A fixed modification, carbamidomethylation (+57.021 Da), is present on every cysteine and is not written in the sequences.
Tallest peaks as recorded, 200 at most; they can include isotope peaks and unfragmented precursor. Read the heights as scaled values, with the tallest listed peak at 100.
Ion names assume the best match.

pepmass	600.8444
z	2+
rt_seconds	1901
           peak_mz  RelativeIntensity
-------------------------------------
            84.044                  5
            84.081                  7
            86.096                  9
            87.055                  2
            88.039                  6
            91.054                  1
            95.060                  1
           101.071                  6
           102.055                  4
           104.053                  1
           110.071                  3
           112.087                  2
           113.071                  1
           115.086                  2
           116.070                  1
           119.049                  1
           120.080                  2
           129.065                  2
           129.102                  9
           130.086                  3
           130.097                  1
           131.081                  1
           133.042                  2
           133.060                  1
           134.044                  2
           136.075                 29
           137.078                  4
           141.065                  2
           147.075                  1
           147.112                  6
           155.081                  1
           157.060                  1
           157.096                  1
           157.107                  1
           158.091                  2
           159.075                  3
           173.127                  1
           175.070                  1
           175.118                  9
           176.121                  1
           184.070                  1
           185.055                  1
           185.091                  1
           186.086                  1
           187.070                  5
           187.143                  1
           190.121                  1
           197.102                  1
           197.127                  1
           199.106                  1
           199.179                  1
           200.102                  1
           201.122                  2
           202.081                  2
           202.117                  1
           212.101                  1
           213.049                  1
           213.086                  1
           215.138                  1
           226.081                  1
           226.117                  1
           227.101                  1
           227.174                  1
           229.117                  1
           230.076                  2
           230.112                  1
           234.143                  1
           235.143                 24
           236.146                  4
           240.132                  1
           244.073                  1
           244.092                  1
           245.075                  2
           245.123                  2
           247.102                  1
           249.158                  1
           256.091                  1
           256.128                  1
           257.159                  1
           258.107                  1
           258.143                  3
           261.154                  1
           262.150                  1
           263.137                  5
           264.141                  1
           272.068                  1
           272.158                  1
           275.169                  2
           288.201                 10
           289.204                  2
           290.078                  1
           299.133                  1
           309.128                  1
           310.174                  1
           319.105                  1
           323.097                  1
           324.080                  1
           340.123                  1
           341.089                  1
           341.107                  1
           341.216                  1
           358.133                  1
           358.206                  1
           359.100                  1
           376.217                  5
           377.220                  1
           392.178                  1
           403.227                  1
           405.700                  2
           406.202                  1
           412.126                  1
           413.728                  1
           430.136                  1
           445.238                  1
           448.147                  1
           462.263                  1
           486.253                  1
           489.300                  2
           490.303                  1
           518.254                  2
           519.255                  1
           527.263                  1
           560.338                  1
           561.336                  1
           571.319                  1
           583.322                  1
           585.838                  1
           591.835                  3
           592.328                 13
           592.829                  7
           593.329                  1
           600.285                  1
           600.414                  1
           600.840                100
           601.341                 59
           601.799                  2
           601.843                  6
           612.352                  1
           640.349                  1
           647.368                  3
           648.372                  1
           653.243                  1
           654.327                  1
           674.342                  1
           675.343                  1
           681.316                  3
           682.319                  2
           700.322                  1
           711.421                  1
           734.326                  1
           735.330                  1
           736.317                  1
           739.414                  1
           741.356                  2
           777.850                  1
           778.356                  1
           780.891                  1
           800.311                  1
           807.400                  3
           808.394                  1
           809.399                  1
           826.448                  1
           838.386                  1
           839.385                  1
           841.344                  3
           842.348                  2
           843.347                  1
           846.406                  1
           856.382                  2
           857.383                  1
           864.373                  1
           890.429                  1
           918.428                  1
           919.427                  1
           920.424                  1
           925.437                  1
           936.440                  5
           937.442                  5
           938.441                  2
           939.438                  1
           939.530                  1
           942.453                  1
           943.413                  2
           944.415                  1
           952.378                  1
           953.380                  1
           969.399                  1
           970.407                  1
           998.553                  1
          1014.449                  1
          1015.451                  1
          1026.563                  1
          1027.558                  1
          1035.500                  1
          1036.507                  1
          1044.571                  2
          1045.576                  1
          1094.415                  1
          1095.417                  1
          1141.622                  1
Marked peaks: y1 = 175.118; y2 = 262.150; y4 = 462.263; y10 = 1044.571; b5 = 527.263; b6 = 640.349; b7 = 739.414; b8 = 826.448; b8^2 = 413.728; b9 = 939.530; b10 = 1026.563; y1-H2O = 157.107; y1-NH3 = 158.091; y2-NH3 = 245.123; y3-NH3 = 358.206; y4-NH3 = 445.238; b2-NH3 = 197.102; a6 = 612.352; a7 = 711.421; parent-H2O^2 = 591.835; parent-NH3^2 = 592.328; parent^2 = 600.840; Q-NH3 immonium = 84.044; L/I immonium = 86.096; N immonium = 87.055; Q immonium = 101.071; R-NH3 immonium = 112.087; y1 13C = 176.121; parent-NH3^2 13C = 592.829; parent-NH3^2 13C2 = 593.329; parent^2 13C = 601.341; parent^2 13C2 = 601.843; b10 13C = 1027.558; y10 13C = 1045.576
Top candidate: RGNAQIVSLSR
Match probability: 0.99
Modifications: none; Intensity explained: 45%; Bond coverage: 7 of 10; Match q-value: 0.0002; From protein: Metalloendopeptidase (LOC115580129, A0A671UL10); Taxon: Sparus aurata; Neutral mass: 1199.674 Da; Residues whose order the peaks leave open: G2-Q5
Probably mixed in: YVECSALTQK/2 at m/z 599.79, with y1 = 147.112; b2 = 263.137; y2 = 275.169; y3 = 376.217; b3 = 392.178; y4 = 489.300; y5 = 560.338; y6 = 647.368; y7 = 807.400; y8 = 936.440

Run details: The biological material was derived from Sparus aurata. Conditions of this sample: material: skin mucus; treatment: hypoxia. Digestion enzyme: trypsin. Spectrometer: Q Exactive.